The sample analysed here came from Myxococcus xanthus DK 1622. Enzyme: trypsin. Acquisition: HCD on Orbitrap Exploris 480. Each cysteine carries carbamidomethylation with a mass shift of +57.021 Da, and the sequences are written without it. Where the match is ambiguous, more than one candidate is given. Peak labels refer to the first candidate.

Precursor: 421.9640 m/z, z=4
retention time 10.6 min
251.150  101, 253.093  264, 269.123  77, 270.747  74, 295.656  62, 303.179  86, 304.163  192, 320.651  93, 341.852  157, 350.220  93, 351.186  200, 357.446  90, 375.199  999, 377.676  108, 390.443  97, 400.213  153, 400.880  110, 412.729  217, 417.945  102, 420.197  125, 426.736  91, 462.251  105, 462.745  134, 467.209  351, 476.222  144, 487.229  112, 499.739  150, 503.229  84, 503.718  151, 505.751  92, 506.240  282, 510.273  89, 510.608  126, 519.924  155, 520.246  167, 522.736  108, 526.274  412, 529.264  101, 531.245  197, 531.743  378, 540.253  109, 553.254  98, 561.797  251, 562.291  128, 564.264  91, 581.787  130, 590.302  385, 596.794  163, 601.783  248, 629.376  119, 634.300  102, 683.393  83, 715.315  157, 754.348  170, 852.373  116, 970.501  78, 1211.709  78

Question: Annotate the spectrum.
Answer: y2 = 304.163, b3 = 350.220, b9+++ = 351.186, y3 = 375.199, b8++ = 462.251, y4 = 506.240, b9++ = 526.274, y14+++ = 529.264, b10++ = 561.797, b11-NH3++ = 581.787, b11++ = 590.302, y6 = 634.300

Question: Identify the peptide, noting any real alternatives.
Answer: {"VLHHDLHAQAGMAER": 0.99}

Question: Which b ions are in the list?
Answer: b3, b8, b9, b10 and b11.

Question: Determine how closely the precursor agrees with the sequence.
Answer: theoretical_mz=421.9639; error=+0.3 ppm.

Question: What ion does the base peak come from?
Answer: m/z: 375.199 | Ion: y3 | Description: the last 3 residues (AER), charge 1+

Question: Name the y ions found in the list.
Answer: y2, y3, y4, y6 and y14.